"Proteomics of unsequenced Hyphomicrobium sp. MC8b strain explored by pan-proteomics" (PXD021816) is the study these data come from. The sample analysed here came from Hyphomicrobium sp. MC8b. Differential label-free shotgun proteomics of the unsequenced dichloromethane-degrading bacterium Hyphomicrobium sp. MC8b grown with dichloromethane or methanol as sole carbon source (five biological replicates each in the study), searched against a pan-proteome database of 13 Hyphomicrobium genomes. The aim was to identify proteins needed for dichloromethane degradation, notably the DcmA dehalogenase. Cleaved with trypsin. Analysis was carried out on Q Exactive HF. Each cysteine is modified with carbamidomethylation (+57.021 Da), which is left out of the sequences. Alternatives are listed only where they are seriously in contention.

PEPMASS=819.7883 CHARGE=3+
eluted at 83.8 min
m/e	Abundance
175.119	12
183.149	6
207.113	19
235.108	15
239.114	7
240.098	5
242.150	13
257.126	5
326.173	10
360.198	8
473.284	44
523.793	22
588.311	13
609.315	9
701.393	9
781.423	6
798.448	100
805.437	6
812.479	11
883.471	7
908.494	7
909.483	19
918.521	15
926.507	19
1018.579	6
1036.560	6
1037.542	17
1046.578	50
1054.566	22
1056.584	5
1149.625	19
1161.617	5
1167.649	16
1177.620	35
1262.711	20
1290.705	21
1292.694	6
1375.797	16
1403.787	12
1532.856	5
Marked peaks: 175.119: y1 +R | 360.198: y3 +AN | 473.284: y4 +L | 588.311: y5 +N[Deamidated] | 701.393: y6 +L | 798.448: y7 +P | 926.507: y8 +Q | 1054.566: y9 +Q | 1167.649: y10 +L | 235.108: b2 +AY | 609.315: b5 +FAR | 805.437: b7 +PV | 918.521: b8 +L | 1046.578: b9 +Q | 523.793: b9++ | 1177.620: b10 +M | 1290.705: b11 +L | 1403.787: b12 +L | 781.423: y7-NH3 | 909.483: y8-NH3 | 1037.542: y9-NH3 | 207.113: a2 | 1018.579: a9 | 1149.625: a10 | 1262.711: a11 | 1375.797: a12 | 242.150: int. LQ | 257.126: int. QQ | 326.173: int. PLN[Deamidated]
Potential peptides:
1) AYFARPVLQMLLQQPLN[Deamidated]LANR | 50%
2) AYFARPVLQMLLQQPLN[Deamidated]IANR | 50%
The I/L forms fit the peaks equally well.